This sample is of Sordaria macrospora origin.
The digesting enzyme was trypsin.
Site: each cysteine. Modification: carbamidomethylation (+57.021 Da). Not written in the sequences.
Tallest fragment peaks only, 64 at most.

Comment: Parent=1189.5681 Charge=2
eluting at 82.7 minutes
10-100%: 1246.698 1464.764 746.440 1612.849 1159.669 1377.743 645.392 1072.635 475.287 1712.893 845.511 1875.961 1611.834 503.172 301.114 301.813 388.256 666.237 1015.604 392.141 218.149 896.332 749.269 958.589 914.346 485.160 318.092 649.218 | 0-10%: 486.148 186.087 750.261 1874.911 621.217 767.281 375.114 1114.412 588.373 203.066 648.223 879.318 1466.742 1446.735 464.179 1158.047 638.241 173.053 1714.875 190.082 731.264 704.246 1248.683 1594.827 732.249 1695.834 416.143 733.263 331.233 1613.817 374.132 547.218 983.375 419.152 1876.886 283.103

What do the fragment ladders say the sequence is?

Precursor (2+) at m/z 1189.5681: neutral mass 2377.122 Da.

y series (read from the C-terminus; start 19.018, water plus a proton):
y2 218.149: +199.131 = tentatively A + K, order unknown
y3 331.233: +113.084 = L/I
y4 388.256: +57.023 = G
y5 475.287: +87.031 = S
y6 588.373: +113.086 = L/I
y7 645.392: +57.019 = G
y8 746.440: +101.048 = T
y9 845.511: +99.071 = V
y10 958.589: +113.078 = L/I
y11 1015.604: +57.015 = G
y12 1072.635: +57.031 = G
y13 1159.669: +87.034 = S
y14 1246.698: +87.029 = S
y15 1377.743: +131.045 = M
y16 1464.764: +87.021 = S
y17 1611.834: +147.070 = F
y18 1712.893: +101.059 = T
y19 1875.961: +163.068 = Y
From the last y ion to the whole peptide (MH+): 502.17 = an unread stretch

b ions read from the N-terminal end; the starting point is a proton (1.007):
b2 203.066: +202.059 = tentatively A + M, or D + S, order unknown
b3 318.092: +115.026 = D
b4 375.114: +57.022 = G
b5 503.172: +128.058 = Q
b6 666.237: +163.065 = Y
b7 767.281: +101.044 = T
b8 914.346: +147.065 = F

From these steps alone: [202.059]DGQYTFSMSSGGLVTGLSGL[199.131]. L is written for L/I.

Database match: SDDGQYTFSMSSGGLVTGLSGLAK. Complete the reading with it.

The gap of 202.059 is SD, calculated 202.059.
The gap of 199.131 is AK, calculated 199.132.
Total: 2377.111 Da calculated, 2377.122 Da from the precursor.

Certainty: almost certain, 99%
Annotated peaks: 218.149: y2; 331.233: y3; 388.256: y4; 475.287: y5; 588.373: y6; 645.392: y7; 746.440: y8; 845.511: y9; 958.589: y10; 1015.604: y11; 1072.635: y12; 1159.669: y13; 1246.698: y14; 1377.743: y15; 1464.764: y16; 1611.834: y17; 1712.893: y18; 1875.961: y19; 203.066: b2; 318.092: b3; 375.114: b4; 503.172: b5; 666.237: b6; 767.281: b7; 914.346: b8; 1594.827: y17-NH3; 485.160: b5-H2O; 486.148: b5-NH3; 648.223: b6-H2O; 649.218: b6-NH3; 749.269: b7-H2O; 750.261: b7-NH3; 896.332: b8-H2O; 983.375: b9-H2O; 1114.412: b10-H2O; 638.241: a6; 186.087: internal-GQ; 301.114: internal-DGQ; 416.143: internal-DDGQ; 464.179: internal-DGQY